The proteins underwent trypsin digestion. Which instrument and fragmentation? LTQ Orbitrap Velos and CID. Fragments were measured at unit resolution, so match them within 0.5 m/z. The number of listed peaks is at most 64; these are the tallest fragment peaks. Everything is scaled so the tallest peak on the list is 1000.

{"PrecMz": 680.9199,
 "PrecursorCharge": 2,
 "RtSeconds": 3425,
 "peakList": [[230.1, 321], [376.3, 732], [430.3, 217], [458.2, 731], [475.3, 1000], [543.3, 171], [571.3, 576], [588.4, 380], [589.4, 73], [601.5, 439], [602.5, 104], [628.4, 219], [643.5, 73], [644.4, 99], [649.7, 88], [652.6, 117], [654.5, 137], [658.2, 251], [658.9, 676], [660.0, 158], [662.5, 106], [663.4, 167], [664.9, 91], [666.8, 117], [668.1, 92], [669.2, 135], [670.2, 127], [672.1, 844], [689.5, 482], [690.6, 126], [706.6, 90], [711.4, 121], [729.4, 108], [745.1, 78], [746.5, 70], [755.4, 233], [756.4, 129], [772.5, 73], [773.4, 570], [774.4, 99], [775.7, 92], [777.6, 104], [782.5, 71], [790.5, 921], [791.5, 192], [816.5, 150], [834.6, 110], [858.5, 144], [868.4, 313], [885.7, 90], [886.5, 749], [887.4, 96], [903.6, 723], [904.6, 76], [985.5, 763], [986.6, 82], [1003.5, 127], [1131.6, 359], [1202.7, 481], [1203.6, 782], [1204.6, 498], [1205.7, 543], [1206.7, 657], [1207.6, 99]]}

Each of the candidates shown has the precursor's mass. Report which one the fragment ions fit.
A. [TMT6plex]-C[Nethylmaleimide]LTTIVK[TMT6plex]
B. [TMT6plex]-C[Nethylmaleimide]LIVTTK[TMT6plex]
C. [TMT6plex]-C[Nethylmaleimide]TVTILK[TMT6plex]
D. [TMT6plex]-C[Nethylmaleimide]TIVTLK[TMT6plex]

The answer is A. b and y ions matched in the spectrum: 12 for A, 6 for B, 6 for C and 6 for D.

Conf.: 99%
Interpreted peaks: 376.3 y1 | 430.3 a1 | 458.2 b1 | 475.3 y2 | 543.3 a2 | 571.3 b2 | 588.4 y3 | 589.4 y3 M+1 | 644.4 a3 | 672.1 parent-H2O(2+) | 689.5 y4 | 690.6 y4 M+1 | 755.4 b4-H2O | 756.4 b4-H2O M+1 | 772.5 y5-H2O | 773.4 b4 | 774.4 b4 M+1 | 790.5 y5 | 791.5 y5 M+1 | 858.5 a5 | 868.4 b5-H2O | 886.5 b5 | 887.4 b5 M+1 | 903.6 y6 | 904.6 y6 M+1 | 985.5 b6 | 986.6 b6 M+1